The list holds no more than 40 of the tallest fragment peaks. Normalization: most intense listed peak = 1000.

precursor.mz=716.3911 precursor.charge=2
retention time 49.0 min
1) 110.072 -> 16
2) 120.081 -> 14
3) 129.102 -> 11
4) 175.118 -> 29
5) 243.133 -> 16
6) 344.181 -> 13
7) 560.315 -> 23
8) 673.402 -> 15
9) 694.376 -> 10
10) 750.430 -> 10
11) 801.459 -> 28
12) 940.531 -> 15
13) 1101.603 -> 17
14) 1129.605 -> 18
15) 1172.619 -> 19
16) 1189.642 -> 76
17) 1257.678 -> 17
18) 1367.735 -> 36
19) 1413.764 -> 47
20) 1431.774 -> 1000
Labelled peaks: precursor at 1431.774; y10 at 1189.642; y1 at 175.118; y7 at 801.459; y5 at 560.315; y10-NH3 at 1172.619; b10 at 1129.605; a10 at 1101.603; b2 at 243.133; y6 at 673.402; y8-NH3 at 940.531; b3 at 344.181
Possible sequences: {"LETMRQLGSLQR": "firm, 99%"}
Monoisotopic mass: 1430.7664 Da
Mass error: +0.9 ppm
Intensity explained: 89%
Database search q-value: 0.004
Taxon: Homo sapiens
Observed mass: 1430.768 Da

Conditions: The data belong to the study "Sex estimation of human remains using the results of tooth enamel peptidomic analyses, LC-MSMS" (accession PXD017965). The sample was taken from Homo sapiens. Enamel etched with 1.5 M HCl (three 4-min or one 10-min incubation), dried, desalted on SDB-XC StageTips; nanoLC on 50 cm C18 column, Q Exactive Plus, data-dependent HCD MS/MS. Sample conditions: material: tooth enamel (archaeological remains). Protease: none.